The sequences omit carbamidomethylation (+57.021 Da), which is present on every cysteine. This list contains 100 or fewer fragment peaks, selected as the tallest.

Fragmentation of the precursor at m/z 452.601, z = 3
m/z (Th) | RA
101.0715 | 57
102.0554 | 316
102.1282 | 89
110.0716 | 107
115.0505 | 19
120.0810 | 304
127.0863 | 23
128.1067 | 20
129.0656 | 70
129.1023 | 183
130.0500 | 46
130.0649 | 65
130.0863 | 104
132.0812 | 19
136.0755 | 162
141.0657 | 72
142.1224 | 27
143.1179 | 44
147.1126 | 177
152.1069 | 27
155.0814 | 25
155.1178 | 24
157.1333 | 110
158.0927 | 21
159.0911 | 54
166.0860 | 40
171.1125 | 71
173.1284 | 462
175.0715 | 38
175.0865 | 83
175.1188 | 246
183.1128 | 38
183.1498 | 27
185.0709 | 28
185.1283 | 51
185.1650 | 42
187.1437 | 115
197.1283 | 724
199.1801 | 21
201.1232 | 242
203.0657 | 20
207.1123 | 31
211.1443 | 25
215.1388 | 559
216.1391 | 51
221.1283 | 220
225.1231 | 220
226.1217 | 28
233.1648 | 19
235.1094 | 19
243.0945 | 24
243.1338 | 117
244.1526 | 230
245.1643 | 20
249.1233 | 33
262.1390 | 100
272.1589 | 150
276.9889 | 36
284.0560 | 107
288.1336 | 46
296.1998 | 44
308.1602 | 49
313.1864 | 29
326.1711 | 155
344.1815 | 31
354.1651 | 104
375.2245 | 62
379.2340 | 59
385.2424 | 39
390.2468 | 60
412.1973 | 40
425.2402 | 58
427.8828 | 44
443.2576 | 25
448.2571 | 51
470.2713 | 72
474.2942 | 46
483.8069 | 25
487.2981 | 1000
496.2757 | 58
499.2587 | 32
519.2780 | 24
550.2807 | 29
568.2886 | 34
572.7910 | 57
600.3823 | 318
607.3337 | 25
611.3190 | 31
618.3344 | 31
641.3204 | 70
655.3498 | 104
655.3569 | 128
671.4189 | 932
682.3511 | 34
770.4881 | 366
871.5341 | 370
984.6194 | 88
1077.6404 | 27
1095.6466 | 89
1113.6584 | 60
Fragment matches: 175.1188 [y1 +R], 390.2468 [y3 +SK], 487.2981 [y4 +P], 244.1526 [y4^2+], 600.3823 [y5 +L], 671.4189 [y6 +A], 770.4881 [y7 +V], 871.5341 [y8 +T], 984.6194 [y9 +L], 1113.6584 [y10 +E], 243.1338 [b2 +EL], 158.0927 [y1-NH3], 470.2713 [y4-NH3], 483.8069 [y9-H2O^2+], 1095.6466 [y10-H2O], 225.1231 [b2-H2O], 354.1651 [b3-H2O], 102.0554 [a1], 215.1388 [a2], 344.1815 [a3], 143.1179 [internal VA-CO], 157.1333 [internal AL-CO], 171.1125 [internal VA], 173.1284 [internal TV-CO], 183.1128 [internal TV-H2O], 183.1498 [internal LP-CO], 185.1283 [internal AL], 201.1232 [internal TV], 211.1443 [internal LP], 272.1589 [internal TVA], 313.1864 [internal PSK], 385.2424 [internal LTVA]
First choice: ELELTVALPSKR, 99%
PTMs: none; Molecular formula: C60H106N16O19; Matched intensity: 57%; Bonds covered: 9 of 11; Source protein: Vitellogenin 2 (vtg2, Q1MTC4); Measured neutral mass: 1354.781 Da; Residues whose order the peaks leave open: E1-L2, S10-K11

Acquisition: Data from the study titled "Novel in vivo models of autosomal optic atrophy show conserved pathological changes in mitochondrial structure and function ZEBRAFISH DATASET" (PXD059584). Organism: Danio rerio. The sample: material: larval heads. Proteins were cut into peptides with trypsin. The experiment used Q Exactive as its mass spectrometer. Fragments with a clear isotope pattern were recalculated as singly charged ions.